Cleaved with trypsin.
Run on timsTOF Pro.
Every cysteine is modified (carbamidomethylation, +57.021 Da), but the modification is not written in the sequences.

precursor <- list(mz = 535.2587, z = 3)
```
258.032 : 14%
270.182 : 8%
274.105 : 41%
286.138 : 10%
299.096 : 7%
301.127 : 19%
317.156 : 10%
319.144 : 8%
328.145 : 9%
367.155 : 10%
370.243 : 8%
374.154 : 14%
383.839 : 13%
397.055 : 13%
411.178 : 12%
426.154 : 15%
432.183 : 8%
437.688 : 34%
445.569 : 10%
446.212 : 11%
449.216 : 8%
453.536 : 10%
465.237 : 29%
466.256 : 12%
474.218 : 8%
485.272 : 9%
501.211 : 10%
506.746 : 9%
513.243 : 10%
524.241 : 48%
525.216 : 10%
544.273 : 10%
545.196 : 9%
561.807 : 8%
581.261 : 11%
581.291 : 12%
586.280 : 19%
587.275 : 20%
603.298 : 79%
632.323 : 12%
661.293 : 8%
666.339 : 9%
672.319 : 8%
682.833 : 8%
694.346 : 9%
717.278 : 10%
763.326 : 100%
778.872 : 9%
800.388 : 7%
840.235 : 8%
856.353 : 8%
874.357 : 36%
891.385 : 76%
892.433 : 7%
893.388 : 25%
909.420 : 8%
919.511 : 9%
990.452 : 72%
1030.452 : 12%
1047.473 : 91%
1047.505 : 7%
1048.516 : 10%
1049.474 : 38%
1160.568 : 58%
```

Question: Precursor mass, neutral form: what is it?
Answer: It is 1602.754 Da, since (m/z − 1.00728) × 3 gives that value.

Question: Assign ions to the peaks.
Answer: 270.182 -> internal-VIG | 274.105 -> b3 | 301.127 -> internal-HY | 426.154 -> internal-QCH | 437.688 -> y6-NH3²⁺ | 449.216 -> y3-NH3 | 524.241 -> y8²⁺ | 603.298 -> y4 | 694.346 -> y12²⁺ | 763.326 -> y5 | 874.357 -> y6-NH3 | 891.385 -> y6 | 990.452 -> y7 | 1030.452 -> y8-NH3 | 1047.473 -> y8 | 1160.568 -> y9

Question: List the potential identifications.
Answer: TDGAVIGVQCHYQR, 99%

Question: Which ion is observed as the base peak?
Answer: The signal at m/z 763.326 corresponds to y5, namely the last 5 residues (CHYQR), charge 1+.

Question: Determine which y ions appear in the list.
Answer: y4, y5, y6, y7, y8, y9 and y12.

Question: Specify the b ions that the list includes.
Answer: b3.